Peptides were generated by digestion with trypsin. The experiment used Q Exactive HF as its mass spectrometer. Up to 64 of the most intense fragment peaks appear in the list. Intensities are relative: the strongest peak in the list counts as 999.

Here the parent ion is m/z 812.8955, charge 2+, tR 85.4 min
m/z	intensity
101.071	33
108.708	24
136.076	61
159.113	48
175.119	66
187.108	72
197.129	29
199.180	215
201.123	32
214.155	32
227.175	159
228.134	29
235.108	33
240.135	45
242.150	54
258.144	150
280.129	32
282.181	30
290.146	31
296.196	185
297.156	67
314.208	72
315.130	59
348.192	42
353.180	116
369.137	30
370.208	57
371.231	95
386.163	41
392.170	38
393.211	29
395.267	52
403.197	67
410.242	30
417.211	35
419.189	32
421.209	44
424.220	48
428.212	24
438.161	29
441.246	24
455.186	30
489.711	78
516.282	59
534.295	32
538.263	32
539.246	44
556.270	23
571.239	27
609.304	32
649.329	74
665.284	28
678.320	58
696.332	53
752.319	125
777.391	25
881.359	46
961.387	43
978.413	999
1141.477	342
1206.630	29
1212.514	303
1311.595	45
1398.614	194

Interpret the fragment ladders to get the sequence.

The precursor ion at m/z 812.8955 carries charge 2+, so its neutral mass is 1623.776 Da.

y ions: C-terminus first, starting mass water plus a proton (19.018):
y1 175.119: +156.101 = R
y3 392.170: +217.051 = possibly C(+57.02) + G
y5 665.284: +273.114 = possibly C(+57.02) + L/I, or S + W
y6 752.319: +87.035 = S
y7 881.359: +129.040 = E
y8 978.413: +97.054 = P
y9 1141.477: +163.064 = Y
y10 1212.514: +71.037 = A
y12 1398.614: +186.100 = possibly S + V
Remainder from the last y ion to MH+: 226.17 = a mass that would fit L/I + L/I

In the b series, reading runs from the N-terminus and begins at a proton (1.007):
b2 227.175: +226.168 = a mass that would fit L/I + L/I
b3 314.208: +87.033 = S

From b 314.208, y 1212.514 and the neutral mass: 99.07 = V

Result: [226.168 Da]SVAYPES[273.114 Da][217.051 Da]R, incomplete where a mass is shown.

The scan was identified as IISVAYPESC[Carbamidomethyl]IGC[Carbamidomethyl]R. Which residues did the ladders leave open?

226.168 = II (calculated 226.168)
273.114 = C[Carbamidomethyl]I (calculated 273.115)
217.051 = GC[Carbamidomethyl] (calculated 217.052)
Whole peptide: calculated 1623.775 Da, measured 1623.776.

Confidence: 99%
Fragment ions:
| m/z | ion |
|---|---|
| 136.076 | immonium Y |
| 159.113 | internal-SV-CO |
| 175.119 | y1+ |
| 187.108 | internal-SV |
| 199.180 | a2+ |
| 201.123 | internal-IS |
| 227.175 | b2+ |
| 235.108 | internal-AY |
| 240.135 | internal-SVA-H2O |
| 258.144 | internal-SVA |
| 296.196 | b3-H2O+ |
| 314.208 | b3+ |
| 371.231 | internal-ISVA |
| 392.170 | y3+ |
| 395.267 | b4-H2O+ |
| 421.209 | internal-SVAY |
| 489.711 | y8++ |
| 571.239 | y9++ |
| 665.284 | y5+ |
| 752.319 | y6+ |
| 881.359 | y7+ |
| 961.387 | y8-NH3+ |
| 978.413 | y8+ |
| 1141.477 | y9+ |
| 1212.514 | y10+ |
| 1398.614 | y12+ |